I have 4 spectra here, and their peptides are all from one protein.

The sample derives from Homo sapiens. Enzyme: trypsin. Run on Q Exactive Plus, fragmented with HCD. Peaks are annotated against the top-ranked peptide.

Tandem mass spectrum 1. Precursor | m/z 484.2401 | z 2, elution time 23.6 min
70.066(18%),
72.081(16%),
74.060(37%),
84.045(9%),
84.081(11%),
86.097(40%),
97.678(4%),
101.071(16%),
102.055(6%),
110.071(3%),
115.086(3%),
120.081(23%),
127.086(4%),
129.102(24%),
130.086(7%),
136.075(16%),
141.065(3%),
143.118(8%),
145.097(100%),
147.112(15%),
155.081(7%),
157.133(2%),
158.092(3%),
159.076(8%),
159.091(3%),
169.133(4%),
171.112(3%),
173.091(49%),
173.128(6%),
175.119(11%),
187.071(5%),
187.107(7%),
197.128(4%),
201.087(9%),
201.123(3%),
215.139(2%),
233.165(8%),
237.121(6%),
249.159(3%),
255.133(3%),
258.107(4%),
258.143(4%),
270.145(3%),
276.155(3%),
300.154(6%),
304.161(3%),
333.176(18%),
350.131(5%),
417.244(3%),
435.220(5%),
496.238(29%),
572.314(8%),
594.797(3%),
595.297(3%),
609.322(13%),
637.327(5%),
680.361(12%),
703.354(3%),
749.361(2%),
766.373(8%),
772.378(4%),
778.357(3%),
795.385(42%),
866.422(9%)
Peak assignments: a1 at 74.06; imm(E-H2O) at 84.05; imm(K-NH3) at 84.08; imm(L/I) at 86.10; imm(E) at 102.06; y1-H2O at 129.10; y1-NH3 at 130.09; imm(Y) at 136.08; a2 at 145.10; y1 at 147.11; b2-H2O at 155.08; internal-AN(+0.98)-CO at 159.08; b2 at 173.09; internal-AN(+0.98) at 187.07; internal-AN(+0.98)A at 258.11; y2-H2O at 258.14; y2 at 276.16; internal-N(+0.98)AI at 300.15; y3 at 333.18; internal-YGE at 350.13; y4 at 496.24; y5 at 609.32; y6 at 680.36; y7-NH3 at 778.36; y7 at 795.39; y8 at 866.42
Proposed peptide: TAN(+0.98)AIYGEK, probability 99%

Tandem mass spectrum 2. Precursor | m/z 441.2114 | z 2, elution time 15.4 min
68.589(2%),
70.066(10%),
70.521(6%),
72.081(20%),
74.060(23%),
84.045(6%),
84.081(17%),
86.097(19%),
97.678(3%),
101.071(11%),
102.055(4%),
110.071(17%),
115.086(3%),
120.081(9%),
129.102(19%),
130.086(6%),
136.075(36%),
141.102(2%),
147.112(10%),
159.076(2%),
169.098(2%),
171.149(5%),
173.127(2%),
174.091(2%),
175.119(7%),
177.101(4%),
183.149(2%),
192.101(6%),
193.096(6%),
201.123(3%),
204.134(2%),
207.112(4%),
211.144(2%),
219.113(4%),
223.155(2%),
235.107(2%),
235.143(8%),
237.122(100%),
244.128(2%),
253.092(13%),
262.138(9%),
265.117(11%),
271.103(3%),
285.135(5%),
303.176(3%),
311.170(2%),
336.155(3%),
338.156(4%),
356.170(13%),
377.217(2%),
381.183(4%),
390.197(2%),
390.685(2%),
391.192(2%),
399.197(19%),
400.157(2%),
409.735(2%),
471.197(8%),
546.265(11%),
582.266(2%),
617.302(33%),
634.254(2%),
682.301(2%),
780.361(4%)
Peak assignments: a1 at 74.06; imm(K-NH3) at 84.08; imm(H) at 110.07; imm(F) at 120.08; y1-H2O at 129.10; y1-NH3 at 130.09; imm(Y) at 136.08; y1 at 147.11; internal-YA-CO at 207.11; internal-AF at 219.11; internal-YA at 235.11; a2 at 237.12; y2-H2O at 244.13; internal-HN(+0.98) at 253.09; y2 at 262.14; b2 at 265.12; internal-FH at 285.14; b3 at 336.16; internal-AFH at 356.17; y6²⁺ at 390.69; y3 at 399.20; internal-FHN(+0.98) at 400.16; internal-AFHN(+0.98) at 471.20; y4 at 546.27; y5 at 617.30; y6 at 780.36
Proposed peptide: TYAFHN(+0.98)K, probability 99%

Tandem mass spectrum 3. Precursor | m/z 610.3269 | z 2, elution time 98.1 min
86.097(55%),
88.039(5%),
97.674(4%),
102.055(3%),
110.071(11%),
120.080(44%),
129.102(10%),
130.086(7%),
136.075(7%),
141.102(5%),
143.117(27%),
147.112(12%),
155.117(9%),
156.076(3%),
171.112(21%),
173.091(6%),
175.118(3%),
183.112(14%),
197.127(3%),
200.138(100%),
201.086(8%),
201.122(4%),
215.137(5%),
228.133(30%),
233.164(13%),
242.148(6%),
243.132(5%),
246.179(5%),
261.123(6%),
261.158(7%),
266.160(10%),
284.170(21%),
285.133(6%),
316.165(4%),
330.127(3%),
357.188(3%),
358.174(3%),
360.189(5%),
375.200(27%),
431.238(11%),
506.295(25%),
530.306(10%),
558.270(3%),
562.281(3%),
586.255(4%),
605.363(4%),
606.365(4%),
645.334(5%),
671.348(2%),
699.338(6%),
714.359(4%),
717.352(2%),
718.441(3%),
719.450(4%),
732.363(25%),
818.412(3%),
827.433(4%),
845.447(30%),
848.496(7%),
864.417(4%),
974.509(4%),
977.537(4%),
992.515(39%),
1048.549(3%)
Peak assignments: imm(L/I) at 86.10; imm(H) at 110.07; imm(F) at 120.08; y1-H2O at 129.10; y1-NH3 at 130.09; y1 at 147.11; internal-LS-H2O at 183.11; a2 at 200.14; internal-LS at 201.12; b2 at 228.13; internal-LF-CO at 233.16; internal-LF at 261.16; y2-H2O at 266.16; y2 at 284.17; internal-FH at 285.13; b3-H2O at 357.19; b3-NH3 at 358.17; b3 at 375.20; y3 at 431.24; y4 at 530.31; y5 at 645.33; y6-H2O at 714.36; y6 at 732.36; y7-H2O at 827.43; y7 at 845.45; y8-H2O at 974.51; y8 at 992.52
Proposed peptide: NLFLSN(+0.98)VFHK, probability 99%

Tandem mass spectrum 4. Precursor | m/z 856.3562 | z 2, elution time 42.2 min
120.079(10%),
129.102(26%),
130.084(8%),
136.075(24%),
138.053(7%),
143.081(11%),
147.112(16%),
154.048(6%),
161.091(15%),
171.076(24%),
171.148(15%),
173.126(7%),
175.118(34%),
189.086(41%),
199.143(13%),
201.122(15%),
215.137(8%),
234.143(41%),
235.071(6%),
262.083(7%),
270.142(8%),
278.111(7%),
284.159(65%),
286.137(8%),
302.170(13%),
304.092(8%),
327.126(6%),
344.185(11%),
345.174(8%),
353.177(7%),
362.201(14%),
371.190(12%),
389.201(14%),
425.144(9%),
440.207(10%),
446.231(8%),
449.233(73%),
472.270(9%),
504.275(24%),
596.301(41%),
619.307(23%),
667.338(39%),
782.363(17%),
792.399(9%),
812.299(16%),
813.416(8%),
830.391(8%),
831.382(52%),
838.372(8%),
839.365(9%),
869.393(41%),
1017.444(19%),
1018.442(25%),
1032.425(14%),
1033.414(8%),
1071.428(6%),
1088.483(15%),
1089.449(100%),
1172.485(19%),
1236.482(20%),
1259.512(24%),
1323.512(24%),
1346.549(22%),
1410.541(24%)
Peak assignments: imm(F) at 120.08; y1-H2O at 129.10; y1-NH3 at 130.08; y1 at 147.11; a2 at 161.09; b2-H2O at 171.08; internal-LS-CO at 173.13; b2 at 189.09; internal-LS at 201.12; internal-TL at 215.14; y2 at 234.14; internal-SM(+15.99) at 235.07; b3-H2O at 284.16; b3 at 302.17; y3-NH3 at 345.17; y3 at 362.20; b4-H2O at 371.19; b4 at 389.20; y4 at 449.23; y5 at 596.30; y6 at 667.34; y7 at 782.36; y8 at 869.39; y9 at 1032.43; y10-H2O at 1071.43; y10 at 1089.45; y11-CH4SO at 1172.49; y11 at 1236.48; y12-CH4SO at 1259.51; y12 at 1323.51; y13-CH4SO at 1346.55; y13 at 1410.54
Proposed peptide: STLSSM(+15.99)GM(+31.99)SDAFSQSK, probability 90%

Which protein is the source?
Serpin B10 (SERPINB10, P48595).

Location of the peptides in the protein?
TANAIYGEK (110-118), TYAFHNK (119-125), STLSSMGMSDAFSQSK (304-319), NLFLSNVFHK (330-339).

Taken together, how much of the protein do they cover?
Sequence coverage is 11% (42 of 397 residues).